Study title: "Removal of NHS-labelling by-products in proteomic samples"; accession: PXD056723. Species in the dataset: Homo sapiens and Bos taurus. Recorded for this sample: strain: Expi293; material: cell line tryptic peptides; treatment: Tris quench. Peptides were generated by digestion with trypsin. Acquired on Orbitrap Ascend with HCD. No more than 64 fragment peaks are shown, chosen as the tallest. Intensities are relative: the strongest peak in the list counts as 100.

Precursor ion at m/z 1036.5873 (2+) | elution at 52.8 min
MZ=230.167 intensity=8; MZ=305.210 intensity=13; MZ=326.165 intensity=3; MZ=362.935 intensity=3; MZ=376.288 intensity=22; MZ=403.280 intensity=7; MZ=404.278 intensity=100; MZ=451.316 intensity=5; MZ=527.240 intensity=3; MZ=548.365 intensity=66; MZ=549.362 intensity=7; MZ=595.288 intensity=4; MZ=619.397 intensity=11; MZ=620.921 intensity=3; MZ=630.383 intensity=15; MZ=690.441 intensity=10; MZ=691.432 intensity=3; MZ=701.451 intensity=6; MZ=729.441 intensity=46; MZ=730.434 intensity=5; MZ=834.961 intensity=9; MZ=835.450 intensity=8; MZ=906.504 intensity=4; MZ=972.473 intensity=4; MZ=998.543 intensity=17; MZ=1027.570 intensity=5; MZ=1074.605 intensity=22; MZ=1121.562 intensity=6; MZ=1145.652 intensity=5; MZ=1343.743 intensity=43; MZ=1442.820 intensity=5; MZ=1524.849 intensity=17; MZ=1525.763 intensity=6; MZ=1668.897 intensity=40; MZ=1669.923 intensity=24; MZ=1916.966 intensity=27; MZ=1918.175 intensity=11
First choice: [+304.2071]-VPEVPTAPATDAAPK[+304.2071]
Estimated confidence: 0.99
Formula: C81[13C]14H156N18[15N]4O28 | Theoretical neutral mass: 2071.1811 Da | Error: -10.1 ppm | Intensity explained: 76% | Observed mass: 2071.160 Da | Order not fixed by the main ion series: P2-E3, P5-T6, P8-A9, T10-D11
Annotation:
- 451.316: y_1+
- 548.365: y_2+
- 619.397: y_3+
- 690.441: y_4+
- 906.504: y_6+
- 1074.605: y_8+
- 1145.652: y_9+
- 1343.743: y_11+
- 1442.820: y_12+
- 1668.897: y_14+
- 834.961: y_14++
- 404.278: b_1+
- 630.383: b_3+
- 729.441: b_4+
- 1524.849: b_13+
- 376.288: a_1+
- 701.451: a_4+
- 1027.570: parent-H2O++
- 527.240: int PATDAA
- 305.210: tag ion